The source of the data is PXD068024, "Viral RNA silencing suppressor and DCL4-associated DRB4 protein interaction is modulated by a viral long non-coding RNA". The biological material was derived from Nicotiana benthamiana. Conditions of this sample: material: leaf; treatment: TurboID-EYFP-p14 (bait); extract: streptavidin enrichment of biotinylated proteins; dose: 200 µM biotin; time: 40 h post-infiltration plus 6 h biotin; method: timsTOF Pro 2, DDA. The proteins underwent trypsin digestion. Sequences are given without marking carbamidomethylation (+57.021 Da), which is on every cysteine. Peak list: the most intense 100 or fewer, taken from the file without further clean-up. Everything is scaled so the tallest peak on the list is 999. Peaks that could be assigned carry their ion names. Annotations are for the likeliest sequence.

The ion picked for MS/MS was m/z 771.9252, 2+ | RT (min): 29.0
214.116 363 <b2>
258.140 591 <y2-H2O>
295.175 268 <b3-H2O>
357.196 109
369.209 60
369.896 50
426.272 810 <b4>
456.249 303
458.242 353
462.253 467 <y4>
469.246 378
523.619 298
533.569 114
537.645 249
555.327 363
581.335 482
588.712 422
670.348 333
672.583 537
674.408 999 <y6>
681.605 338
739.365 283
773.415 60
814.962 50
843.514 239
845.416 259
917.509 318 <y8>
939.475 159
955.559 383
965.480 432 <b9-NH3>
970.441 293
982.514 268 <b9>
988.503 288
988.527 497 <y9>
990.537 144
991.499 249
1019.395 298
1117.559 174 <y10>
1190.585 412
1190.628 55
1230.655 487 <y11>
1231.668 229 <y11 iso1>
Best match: VNVIEAQDLVVSEK
Reliability: confident, 99%
Formula: C67H115N17O24 | Theoretical neutral mass: 1541.8301 Da | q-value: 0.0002 | Observed mass: 1541.836 Da | Order taken from the database: V1-N2, Q7-D8, V11-K14